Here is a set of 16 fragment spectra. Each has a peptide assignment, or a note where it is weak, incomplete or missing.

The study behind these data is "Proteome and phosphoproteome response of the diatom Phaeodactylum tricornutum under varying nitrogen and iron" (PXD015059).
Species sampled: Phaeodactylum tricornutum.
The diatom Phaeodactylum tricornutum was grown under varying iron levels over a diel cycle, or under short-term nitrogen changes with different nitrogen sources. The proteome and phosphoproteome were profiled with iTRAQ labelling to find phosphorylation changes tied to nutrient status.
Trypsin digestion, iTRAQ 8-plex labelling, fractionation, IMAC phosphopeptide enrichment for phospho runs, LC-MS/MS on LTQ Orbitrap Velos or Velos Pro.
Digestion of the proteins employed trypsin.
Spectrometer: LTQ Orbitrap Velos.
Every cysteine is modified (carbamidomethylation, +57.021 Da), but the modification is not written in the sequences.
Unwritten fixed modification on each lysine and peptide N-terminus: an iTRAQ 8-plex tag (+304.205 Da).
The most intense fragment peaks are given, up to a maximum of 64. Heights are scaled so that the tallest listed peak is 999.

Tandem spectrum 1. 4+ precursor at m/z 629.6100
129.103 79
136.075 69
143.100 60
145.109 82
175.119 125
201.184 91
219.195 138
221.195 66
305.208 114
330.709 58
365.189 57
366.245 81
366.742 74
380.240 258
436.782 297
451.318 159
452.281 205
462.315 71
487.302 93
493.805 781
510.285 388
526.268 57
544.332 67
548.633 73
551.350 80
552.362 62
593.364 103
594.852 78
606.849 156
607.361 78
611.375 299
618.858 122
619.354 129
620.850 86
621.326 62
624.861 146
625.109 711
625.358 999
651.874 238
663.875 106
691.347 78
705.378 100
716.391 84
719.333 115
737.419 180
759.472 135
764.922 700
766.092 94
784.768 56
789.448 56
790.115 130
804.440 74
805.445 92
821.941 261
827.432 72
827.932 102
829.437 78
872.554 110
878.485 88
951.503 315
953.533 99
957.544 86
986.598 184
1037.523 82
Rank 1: RQAVINPENTFFSVKR selected as M+1 [0.99]
Chemical formula: C99[13C]14H184N32[15N]2O30
Bond coverage: 9 of 15
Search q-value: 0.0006
Assignments:
y1: 175.119
y6(2+): 544.332
y7(2+): 594.852
y8(2+): 651.874
y9(2+): 716.391
y10(2+): 764.922
y10(3+): 510.285
y11(2+): 821.941
y12(2+): 878.485
b3(2+): 330.709
b4: 759.472
b4(2+): 380.240
b5: 872.554
b5(2+): 436.782
b6: 986.598
b6(2+): 493.805
b8(2+): 606.849
b9(2+): 663.875
parent-H2O(4+): 624.861
parent-NH3(4+): 625.109
parent-NH3(4+) isotope: 625.358

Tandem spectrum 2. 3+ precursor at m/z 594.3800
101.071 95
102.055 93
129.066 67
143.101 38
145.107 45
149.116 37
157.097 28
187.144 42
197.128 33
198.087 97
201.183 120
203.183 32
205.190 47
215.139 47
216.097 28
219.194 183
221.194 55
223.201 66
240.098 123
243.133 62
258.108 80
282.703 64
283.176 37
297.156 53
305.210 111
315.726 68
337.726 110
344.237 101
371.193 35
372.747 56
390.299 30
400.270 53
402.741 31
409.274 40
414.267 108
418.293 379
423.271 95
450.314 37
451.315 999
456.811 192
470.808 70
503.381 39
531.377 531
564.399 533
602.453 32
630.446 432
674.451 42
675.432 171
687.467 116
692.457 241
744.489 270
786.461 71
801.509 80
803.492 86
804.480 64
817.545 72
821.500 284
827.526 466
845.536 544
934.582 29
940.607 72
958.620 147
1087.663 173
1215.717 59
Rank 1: LLVGGTIEQLK selected as M+2 [0.99]
Chemical formula: C67[13C]14H143N19[15N]2O22
Bond coverage: 10 of 10
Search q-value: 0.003
Assignments:
y1: 451.315
y2: 564.399
y2(2+): 282.703
y3: 692.457
y4: 821.500
y5: 934.582
b1: 418.293
b2: 531.377
b3: 630.446
b4: 687.467
b5: 744.489
b6: 845.536
b7: 958.620
b8: 1087.663
b9: 1215.717
y3-H2O: 674.451
y3-NH3: 675.432
y4-H2O: 803.492
y4-NH3: 804.480
y4-NH3(2+): 402.741
b6-H2O: 827.526
b7-H2O: 940.607
a1: 390.299
a2: 503.381
a3: 602.453
a6: 817.545
int. VG: 157.097
int. TI-CO: 187.144
int. TI-H2O: 197.128
int. GGT-H2O: 198.087
int. TI: 215.139
int. GGT: 216.097
int. EQ-H2O: 240.098
int. IE: 243.133
int. EQ: 258.108
int. IEQ: 371.193
imm Q: 101.071
imm E: 102.055
whole tag: 305.210

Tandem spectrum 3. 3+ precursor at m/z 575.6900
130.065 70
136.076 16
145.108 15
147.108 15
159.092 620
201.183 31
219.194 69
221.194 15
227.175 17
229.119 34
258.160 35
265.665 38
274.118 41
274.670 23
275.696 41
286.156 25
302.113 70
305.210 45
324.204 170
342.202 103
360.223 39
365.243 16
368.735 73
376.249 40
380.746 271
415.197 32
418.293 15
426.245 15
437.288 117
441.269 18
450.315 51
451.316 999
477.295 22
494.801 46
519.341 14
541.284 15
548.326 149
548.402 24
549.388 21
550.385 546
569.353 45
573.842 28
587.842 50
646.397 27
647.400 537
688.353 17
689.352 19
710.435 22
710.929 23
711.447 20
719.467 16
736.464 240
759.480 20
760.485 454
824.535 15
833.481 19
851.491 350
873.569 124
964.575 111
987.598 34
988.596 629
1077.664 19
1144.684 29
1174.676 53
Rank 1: ATAVLLDWVK selected as M+1 [0.99]
Chemical formula: C67[13C]14H134N18[15N]2O20
Bond coverage: 8 of 9
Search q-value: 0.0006
Assignments:
y1: 451.316
y2: 550.385
y2(2+): 275.696
y3: 736.464
y3(2+): 368.735
y4: 851.491
y4(2+): 426.245
y5: 964.575
y6: 1077.664
b1: 376.249
b2: 477.295
b4: 647.400
b5: 760.485
b6: 873.569
b7: 988.596
b8: 1174.676
y3-NH3(2+): 360.223
y4-H2O: 833.481
parent-H2O(3+): 569.353
int. LL: 227.175
int. LD: 229.119
int. WV-CO: 258.160
int. DW-CO: 274.118
int. WV: 286.156
int. DW: 302.113
int. LLD: 342.202
int. LDW: 415.197
int. VLLD: 441.269
imm W: 159.092
whole tag: 305.210

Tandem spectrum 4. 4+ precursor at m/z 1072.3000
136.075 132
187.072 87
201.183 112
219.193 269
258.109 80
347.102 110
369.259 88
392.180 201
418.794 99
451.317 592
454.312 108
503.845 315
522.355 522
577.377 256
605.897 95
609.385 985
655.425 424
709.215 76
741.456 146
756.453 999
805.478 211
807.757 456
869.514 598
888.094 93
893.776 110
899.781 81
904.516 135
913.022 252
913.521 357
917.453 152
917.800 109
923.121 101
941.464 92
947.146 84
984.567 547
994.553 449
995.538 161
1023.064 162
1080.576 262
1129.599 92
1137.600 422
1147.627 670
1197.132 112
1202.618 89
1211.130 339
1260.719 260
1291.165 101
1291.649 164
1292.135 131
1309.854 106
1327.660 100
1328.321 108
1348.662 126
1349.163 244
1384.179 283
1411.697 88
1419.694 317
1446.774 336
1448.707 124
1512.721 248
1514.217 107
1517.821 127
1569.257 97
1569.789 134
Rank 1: KVAVFGVGDQQSYGDNFCDAAGELYDLFSAK selected as M+2 [0.99]
Chemical formula: C171[13C]21H291N46[15N]3O59S
Bond coverage: 26 of 30
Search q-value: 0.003
Assignments:
y1: 451.317
y2: 522.355
y3: 609.385
y4: 756.453
y6: 984.567
y7: 1147.627
y8: 1260.719
y10: 1446.774
y11: 1517.821
b1(2+): 369.259
b2(2+): 418.794
b3(2+): 454.312
b4(2+): 503.845
b5(2+): 577.377
b6(2+): 605.897
b7: 1309.854
b7(2+): 655.425
b9(2+): 741.456
b10(2+): 805.478
b11(2+): 869.514
b12(2+): 913.022
b13(2+): 994.553
b14(2+): 1023.064
b15(2+): 1080.576
b16(2+): 1137.600
b17(2+): 1211.130
b19(2+): 1348.662
b20(2+): 1384.179
b21(2+): 1419.694
b23(2+): 1512.721
b24(2+): 1569.257
b12-NH3(2+): 904.516
b17-NH3(2+): 1202.618
int. DA: 187.072
int. DAA: 258.109
int. CDA: 347.102
int. LYD: 392.180
imm Y: 136.075
b12(2+) isotope: 913.521
b19(2+) isotope: 1349.163

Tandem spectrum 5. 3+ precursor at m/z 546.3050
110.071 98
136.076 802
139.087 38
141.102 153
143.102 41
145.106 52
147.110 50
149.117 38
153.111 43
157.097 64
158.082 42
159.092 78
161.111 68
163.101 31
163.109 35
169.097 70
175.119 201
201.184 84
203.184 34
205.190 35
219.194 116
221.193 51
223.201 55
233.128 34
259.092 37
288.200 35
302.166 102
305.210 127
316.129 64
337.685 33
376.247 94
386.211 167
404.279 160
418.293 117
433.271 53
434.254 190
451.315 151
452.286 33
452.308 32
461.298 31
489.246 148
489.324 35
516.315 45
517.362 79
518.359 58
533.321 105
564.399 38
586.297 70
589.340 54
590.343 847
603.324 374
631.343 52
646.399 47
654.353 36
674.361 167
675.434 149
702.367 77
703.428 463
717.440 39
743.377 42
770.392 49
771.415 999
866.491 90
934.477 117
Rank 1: EVGIYPAPW[Dioxidation]IR [0.90]
Chemical formula: C70[13C]7H117N18[15N]O20
Bond coverage: 9 of 10
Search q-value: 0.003
Assignments:
y1: 175.119
y2: 288.200
y4: 603.324
y4(2+): 302.166
y5: 674.361
y5(2+): 337.685
y6: 771.415
y6(2+): 386.211
y7: 934.477
b1: 434.254
b2: 533.321
b3: 590.343
b4: 703.428
b5: 866.491
y3-NH3: 489.246
y4-NH3: 586.297
a4: 675.434
int. PA-CO: 141.102
int. VG: 157.097
int. PA: 169.097
int. PW[Dioxidation]: 316.129
imm Y: 136.076
imm W: 159.092
whole tag: 305.210

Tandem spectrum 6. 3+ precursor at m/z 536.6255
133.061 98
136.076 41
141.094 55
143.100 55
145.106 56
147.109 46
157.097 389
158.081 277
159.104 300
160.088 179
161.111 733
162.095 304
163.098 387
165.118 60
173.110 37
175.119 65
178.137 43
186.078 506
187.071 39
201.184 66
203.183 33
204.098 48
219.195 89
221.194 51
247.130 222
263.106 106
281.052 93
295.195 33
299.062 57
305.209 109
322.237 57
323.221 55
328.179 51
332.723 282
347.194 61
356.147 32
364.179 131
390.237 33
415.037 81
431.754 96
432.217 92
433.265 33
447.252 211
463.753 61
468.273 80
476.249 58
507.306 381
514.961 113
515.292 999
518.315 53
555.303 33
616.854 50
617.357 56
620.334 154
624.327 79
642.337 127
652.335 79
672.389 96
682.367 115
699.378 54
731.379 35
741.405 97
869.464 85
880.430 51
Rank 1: YVDM[Oxidation]N[Deamidated]GKR [0.45]
Assignments:
y1: 175.119
y3(2+): 332.723
y4(2+): 390.237
y5(2+): 463.753
b1: 468.273
b3: 682.367
y5-CH4SO(2+): 431.754
b5-CH4SO: 880.430
parent-CH4SO(3+): 515.292
imm Y: 136.076
whole tag: 305.209

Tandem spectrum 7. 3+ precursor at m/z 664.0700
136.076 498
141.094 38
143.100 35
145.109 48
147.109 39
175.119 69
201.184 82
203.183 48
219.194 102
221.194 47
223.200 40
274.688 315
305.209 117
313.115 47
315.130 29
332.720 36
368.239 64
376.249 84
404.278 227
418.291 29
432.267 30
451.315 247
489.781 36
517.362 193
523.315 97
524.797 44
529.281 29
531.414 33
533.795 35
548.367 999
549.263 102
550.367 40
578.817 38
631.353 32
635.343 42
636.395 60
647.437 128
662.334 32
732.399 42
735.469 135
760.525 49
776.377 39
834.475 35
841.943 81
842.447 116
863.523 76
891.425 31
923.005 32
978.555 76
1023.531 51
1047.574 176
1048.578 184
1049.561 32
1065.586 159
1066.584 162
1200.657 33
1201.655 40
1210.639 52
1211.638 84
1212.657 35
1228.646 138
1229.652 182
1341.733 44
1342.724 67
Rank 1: VLFAQDSYIVPK selected as M+2 [0.99]
Chemical formula: C80[13C]14H150N20[15N]2O24
Bond coverage: 10 of 11
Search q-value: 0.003
Assignments:
y1: 451.315
y2: 548.367
y2(2+): 274.688
y3: 647.437
y4: 760.525
b1: 404.278
b2: 517.362
b4: 735.469
b5: 863.523
b6: 978.555
b7: 1065.586
b8: 1228.646
b9: 1341.733
b7-H2O: 1047.574
b8-H2O: 1210.639
a8: 1200.657
int. AQD: 315.130
imm Y: 136.076
whole tag: 305.209
b7-H2O isotope: 1048.578
b7 isotope: 1066.584
a8 isotope: 1201.655
b8-H2O isotope: 1211.638
b8 isotope: 1229.652

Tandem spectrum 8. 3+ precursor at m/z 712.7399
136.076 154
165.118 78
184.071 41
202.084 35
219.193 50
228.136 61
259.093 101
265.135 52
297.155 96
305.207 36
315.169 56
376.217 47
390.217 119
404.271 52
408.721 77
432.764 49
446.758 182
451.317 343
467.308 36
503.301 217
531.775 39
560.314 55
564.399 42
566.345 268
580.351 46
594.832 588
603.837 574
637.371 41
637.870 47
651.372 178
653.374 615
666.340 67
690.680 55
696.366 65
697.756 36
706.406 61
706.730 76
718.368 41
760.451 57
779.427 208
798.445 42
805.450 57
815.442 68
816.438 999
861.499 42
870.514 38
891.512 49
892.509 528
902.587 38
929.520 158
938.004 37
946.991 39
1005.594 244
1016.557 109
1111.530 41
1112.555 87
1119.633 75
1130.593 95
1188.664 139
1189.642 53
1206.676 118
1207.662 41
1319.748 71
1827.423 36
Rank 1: VM[Oxidation]DLIINSLYSDK selected as M+1 [0.99]
Chemical formula: C81[13C]14H159N21[15N]2O29S
Bond coverage: 10 of 12
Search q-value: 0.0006
Assignments:
y1: 451.317
y2: 566.345
y3: 653.374
y4: 816.438
y4(2+): 408.721
y5: 929.520
y6: 1016.557
y7: 1130.593
b3: 666.340
b4: 779.427
b5: 892.509
b6: 1005.594
b7: 1119.633
b8: 1206.676
b9: 1319.748
b8-H2O: 1188.664
b8-NH3: 1189.642
parent-NH3(3+): 706.730
imm Y: 136.076

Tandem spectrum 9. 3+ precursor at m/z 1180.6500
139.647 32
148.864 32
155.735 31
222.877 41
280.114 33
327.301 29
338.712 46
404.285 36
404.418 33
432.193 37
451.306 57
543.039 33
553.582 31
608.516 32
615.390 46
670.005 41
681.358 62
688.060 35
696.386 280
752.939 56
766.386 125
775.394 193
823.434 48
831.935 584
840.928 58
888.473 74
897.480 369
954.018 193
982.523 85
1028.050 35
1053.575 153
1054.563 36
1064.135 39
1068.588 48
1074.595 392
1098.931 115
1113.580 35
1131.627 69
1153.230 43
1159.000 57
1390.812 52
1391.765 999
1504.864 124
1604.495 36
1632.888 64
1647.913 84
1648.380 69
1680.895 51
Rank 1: VSAVNDQLTM[Oxidation]STLILQIPLQASSDIEK selected as M+1 [0.90]
Chemical formula: C140[13C]14H264N38[15N]2O51S
Bond coverage: 8 of 26
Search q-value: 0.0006
Assignments:
y6: 982.523
y7: 1053.575
y10: 1391.765
y10(2+): 696.386
y11: 1504.864
y11(2+): 752.939
y12: 1632.888
b1: 404.285
b8: 1131.627
b13: 1680.895
y3-NH3(2+): 338.712

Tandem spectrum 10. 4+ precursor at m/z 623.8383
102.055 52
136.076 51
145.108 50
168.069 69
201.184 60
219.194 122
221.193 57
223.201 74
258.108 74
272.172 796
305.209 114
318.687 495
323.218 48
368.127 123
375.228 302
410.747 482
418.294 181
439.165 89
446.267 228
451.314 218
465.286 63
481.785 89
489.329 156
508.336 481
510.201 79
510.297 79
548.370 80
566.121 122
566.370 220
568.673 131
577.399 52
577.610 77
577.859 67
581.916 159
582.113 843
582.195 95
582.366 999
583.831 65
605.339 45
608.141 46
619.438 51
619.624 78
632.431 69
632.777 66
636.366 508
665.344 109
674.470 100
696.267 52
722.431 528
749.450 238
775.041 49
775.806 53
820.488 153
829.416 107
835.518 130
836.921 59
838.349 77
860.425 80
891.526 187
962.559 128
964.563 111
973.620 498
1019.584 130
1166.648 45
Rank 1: LAM[Oxidation]LAAAGFM[Dioxidation]AQELVDGK [0.90]
Chemical formula: C95[13C]14H182N26[15N]2O33S2
Bond coverage: 14 of 17
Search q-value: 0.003
Assignments:
y1: 451.314
y2: 508.336
y4: 722.431
y5: 835.518
y6: 964.563
y13(2+): 836.921
b1: 418.294
b2: 489.329
b3: 636.366
b4: 749.450
b5: 820.488
b6: 891.526
b7: 962.559
b8: 1019.584
b9: 1166.648
int. GFM[Dioxidation]: 368.127
int. AGFM[Dioxidation]: 439.165
int. FM[Dioxidation]AQ: 510.201
imm E: 102.055
whole tag: 305.209

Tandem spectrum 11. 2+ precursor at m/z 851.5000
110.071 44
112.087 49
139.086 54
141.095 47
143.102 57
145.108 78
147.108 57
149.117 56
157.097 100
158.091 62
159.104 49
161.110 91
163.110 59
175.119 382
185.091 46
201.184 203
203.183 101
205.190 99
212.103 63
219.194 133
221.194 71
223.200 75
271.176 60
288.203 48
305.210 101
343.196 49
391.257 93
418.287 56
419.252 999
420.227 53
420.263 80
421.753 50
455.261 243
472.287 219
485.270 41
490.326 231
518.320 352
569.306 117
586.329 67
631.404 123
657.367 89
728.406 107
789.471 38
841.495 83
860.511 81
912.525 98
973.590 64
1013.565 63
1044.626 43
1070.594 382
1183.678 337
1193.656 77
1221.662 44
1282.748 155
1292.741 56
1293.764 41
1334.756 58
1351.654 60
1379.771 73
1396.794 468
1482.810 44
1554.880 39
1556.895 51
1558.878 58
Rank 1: NVIGTALAANPSLR selected as M+1 [0.99]
Chemical formula: C67[13C]7H129N22[15N]O22
Bond coverage: 12 of 13
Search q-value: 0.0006
Assignments:
y1: 175.119
y2: 288.203
y4: 472.287
y5: 586.329
y6: 657.367
y7: 728.406
y8: 841.495
y9: 912.525
y10: 1013.565
y11: 1070.594
y12: 1183.678
y13: 1282.748
b1: 419.252
b2: 518.320
b3: 631.404
b5: 789.471
b6: 860.511
b7: 973.590
b8: 1044.626
y1-NH3: 158.091
y2-NH3: 271.176
y4-NH3: 455.261
y5-NH3: 569.306
a1: 391.257
a2: 490.326
int. PS-CO: 157.097
int. PS: 185.091
int. NP: 212.103
int. IGTA: 343.196
imm R-NH3: 112.087
whole tag: 305.210

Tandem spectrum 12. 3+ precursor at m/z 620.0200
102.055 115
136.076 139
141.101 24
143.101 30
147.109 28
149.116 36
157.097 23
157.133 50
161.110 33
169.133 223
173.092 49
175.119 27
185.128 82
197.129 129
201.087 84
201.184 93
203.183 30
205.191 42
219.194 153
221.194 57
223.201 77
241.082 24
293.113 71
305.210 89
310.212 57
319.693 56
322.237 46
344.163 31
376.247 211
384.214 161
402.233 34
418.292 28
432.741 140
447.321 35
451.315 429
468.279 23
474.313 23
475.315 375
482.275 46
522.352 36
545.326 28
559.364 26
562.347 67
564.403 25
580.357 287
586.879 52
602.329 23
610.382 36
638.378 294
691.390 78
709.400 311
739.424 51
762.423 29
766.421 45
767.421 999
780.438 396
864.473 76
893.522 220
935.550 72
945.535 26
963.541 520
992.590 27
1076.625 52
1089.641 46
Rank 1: AVYEPVLAEEK selected as M+2 [0.99]
Chemical formula: C71[13C]14H138N18[15N]2O25
Bond coverage: 10 of 10
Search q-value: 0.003
Assignments:
y1: 451.315
y2: 580.357
y3: 709.400
y4: 780.438
y5: 893.522
y6: 992.590
y7: 1089.641
y7(2+): 545.326
b1: 376.247
b2: 475.315
b3: 638.378
b4: 767.421
b5: 864.473
b6: 963.541
b7: 1076.625
y2-H2O: 562.347
y3-H2O: 691.390
y4-H2O: 762.423
b6-H2O: 945.535
a2: 447.321
a3: 610.382
a4: 739.424
a6: 935.550
int. LA-CO: 157.133
int. PV-CO: 169.133
int. AE-CO: 173.092
int. LA: 185.128
int. PV: 197.129
int. AE: 201.087
int. YE: 293.113
int. PVL: 310.212
imm E: 102.055
imm Y: 136.076
whole tag: 305.210

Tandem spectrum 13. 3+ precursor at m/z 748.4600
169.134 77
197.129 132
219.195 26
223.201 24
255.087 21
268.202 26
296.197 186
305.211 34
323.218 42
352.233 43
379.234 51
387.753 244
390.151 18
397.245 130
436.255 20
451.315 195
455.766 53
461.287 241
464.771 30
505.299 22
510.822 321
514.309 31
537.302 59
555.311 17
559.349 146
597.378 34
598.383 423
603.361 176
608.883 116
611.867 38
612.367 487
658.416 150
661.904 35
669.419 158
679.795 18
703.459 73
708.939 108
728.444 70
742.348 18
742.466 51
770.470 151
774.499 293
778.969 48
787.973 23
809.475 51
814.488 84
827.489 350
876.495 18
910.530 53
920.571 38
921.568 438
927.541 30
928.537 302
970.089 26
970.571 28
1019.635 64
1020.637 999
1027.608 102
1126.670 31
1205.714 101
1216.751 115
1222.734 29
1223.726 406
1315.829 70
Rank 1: TLALAFVPVVTGTAFK [0.99]
Chemical formula: C93[13C]14H175N23[15N]2O26
Bond coverage: 12 of 15
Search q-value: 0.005
Termini: one end was not made by the enzyme
Assignments:
y1: 451.315
y2: 598.383
y3: 669.419
y4: 770.470
y5: 827.489
y6: 928.537
y6(2+): 464.771
y7: 1027.608
y7(2+): 514.309
y8: 1126.670
y9: 1223.726
y9(2+): 612.367
y10(2+): 661.904
b4: 703.459
b5: 774.499
b6: 921.568
b7: 1020.637
b9: 1216.751
b10: 1315.829
y5-H2O: 809.475
y6-H2O: 910.530
y6-H2O(2+): 455.766
y7-H2O(2+): 505.299
y9-H2O: 1205.714
y9-H2O(2+): 603.361
int. VP-CO: 169.134
int. VP: 197.129
int. VPV: 296.197
int. PVVT: 397.245
int. PVVTGT: 555.311
whole tag: 305.211

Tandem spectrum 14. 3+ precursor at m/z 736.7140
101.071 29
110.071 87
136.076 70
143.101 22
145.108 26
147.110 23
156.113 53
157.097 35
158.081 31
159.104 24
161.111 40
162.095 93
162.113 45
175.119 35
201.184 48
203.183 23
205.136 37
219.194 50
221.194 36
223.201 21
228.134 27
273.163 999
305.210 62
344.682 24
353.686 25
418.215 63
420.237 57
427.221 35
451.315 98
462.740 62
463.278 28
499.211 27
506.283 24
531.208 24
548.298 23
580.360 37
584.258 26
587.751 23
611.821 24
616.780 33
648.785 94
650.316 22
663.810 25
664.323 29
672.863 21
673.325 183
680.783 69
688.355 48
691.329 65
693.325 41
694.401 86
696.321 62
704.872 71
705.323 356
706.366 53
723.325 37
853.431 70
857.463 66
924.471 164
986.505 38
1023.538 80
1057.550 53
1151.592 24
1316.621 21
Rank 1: N[Deamidated]QGTFAVQAEYNEK [0.95]
Chemical formula: C83[13C]14H150N24[15N]2O32
Bond coverage: 12 of 13
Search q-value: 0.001
Assignments:
y1: 451.315
y2: 580.360
y3: 694.401
y4: 857.463
y5: 986.505
y6: 1057.550
b1: 420.237
b2: 548.298
b4: 706.366
b5: 853.431
b6: 924.471
b7: 1023.538
b8: 1151.592
b4-H2O: 688.355
imm Q: 101.071
imm Y: 136.076
whole tag: 305.210

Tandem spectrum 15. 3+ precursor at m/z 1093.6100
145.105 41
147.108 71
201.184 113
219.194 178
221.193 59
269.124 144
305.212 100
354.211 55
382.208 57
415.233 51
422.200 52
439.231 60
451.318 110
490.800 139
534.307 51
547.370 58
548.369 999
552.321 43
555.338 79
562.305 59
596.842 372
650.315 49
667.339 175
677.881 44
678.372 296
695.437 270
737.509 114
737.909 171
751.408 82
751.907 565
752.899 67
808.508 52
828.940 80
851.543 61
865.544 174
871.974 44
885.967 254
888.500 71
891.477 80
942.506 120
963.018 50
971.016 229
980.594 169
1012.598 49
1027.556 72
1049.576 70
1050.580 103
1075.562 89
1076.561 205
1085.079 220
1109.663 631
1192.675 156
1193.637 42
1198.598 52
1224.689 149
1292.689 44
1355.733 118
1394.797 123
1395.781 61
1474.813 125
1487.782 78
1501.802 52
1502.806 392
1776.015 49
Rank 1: KNEPDYFPGNLGIDPFGLFPK selected as M+1 [0.99]
Chemical formula: C134[13C]21H233N34[15N]3O40
Bond coverage: 17 of 20
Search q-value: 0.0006
Assignments:
y1: 451.318
y2: 548.369
y3: 695.437
y5: 865.544
y6: 1012.598
y7: 1109.663
y7(2+): 555.338
y8: 1224.689
y10: 1394.797
y14: 1776.015
y14(2+): 888.500
b1: 737.509
b2: 851.543
b3: 980.594
b3(2+): 490.800
b5: 1192.675
b5(2+): 596.842
b6: 1355.733
b6(2+): 678.372
b7: 1502.806
b7(2+): 751.907
b9(2+): 828.940
b10(2+): 885.967
b11(2+): 942.506
b12(2+): 971.016
b13(2+): 1027.556
b14(2+): 1085.079
b14-NH3(2+): 1076.561
a7: 1474.813
int. PGN: 269.124
int. PGNL: 382.208
int. PFGL: 415.233
int. PGNLG: 439.231
whole tag: 305.212

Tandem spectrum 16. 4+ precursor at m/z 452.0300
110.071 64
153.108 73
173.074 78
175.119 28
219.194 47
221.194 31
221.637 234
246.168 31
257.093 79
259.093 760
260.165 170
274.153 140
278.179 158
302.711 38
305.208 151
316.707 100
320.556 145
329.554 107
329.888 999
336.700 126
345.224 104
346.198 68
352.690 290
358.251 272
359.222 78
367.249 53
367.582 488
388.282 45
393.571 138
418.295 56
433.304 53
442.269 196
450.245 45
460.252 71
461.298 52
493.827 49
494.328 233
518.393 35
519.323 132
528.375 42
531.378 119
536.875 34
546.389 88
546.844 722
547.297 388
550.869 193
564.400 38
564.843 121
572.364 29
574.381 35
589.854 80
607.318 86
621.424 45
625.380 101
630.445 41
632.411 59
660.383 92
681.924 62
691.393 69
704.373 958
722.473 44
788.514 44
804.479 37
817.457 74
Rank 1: HLKIPFDLGR selected as M+1 [0.99]
Chemical formula: C70[13C]14H138N22[15N]2O19
Bond coverage: 8 of 9
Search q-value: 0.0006
Assignments:
y1: 175.119
y3: 345.224
y4: 460.252
y5: 607.318
y6: 704.373
y6(2+): 352.690
y7: 817.457
y8(2+): 625.380
y9(2+): 681.924
b1: 442.269
b1(2+): 221.637
b2(2+): 278.179
b3(2+): 494.328
b3(3+): 329.888
b4(2+): 550.869
b4(3+): 367.582
int. LK-CO: 518.393
int. LK: 546.389
imm H: 110.071